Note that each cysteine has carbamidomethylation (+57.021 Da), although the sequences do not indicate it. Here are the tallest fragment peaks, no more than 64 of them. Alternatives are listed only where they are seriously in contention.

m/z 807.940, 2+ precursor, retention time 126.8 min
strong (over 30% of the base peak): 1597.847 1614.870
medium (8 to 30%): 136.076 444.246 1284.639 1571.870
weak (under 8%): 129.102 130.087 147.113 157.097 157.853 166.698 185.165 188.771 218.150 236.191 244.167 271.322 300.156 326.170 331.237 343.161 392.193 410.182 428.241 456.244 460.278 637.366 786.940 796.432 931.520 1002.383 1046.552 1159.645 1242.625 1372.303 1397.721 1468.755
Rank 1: AVQEQVATEKAELAK
P(correct): 90%
Other possibilities: none
Matched intensity: 48% | Bond coverage: 4 of 14
Explained peaks:
  129.102 y1-H2O
  130.087 y1-NH3
  147.113 y1
  218.150 y2
  331.237 y3
  460.278 y4
  1284.639 b12
  1397.721 b13
  1468.755 b14
  1614.870 parent

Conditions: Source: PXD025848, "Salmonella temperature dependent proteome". Taxonomy: Salmonella enterica subsp. enterica serovar Typhimurium str. 14028S. The study examines how Salmonella Typhimurium adapts its proteome to growth outside the host, combining nutrient-rich (LB) or minimal (PCN) medium with growth temperatures from 8 °C to 37 °C. Whole-cell lysates of wild-type cultures at late-log phase were analysed by label-free quantification, with three biological replicates per condition. Each lower temperature was compared with 37 °C in the same medium. Experimental condition: strain: 14028s (NCTC 12023); genotype: wild type; material: whole cell lysate; treatment: growth temperature 20 °C; medium: LB medium. Proteolysis was carried out with trypsin. Data were collected on Q Exactive.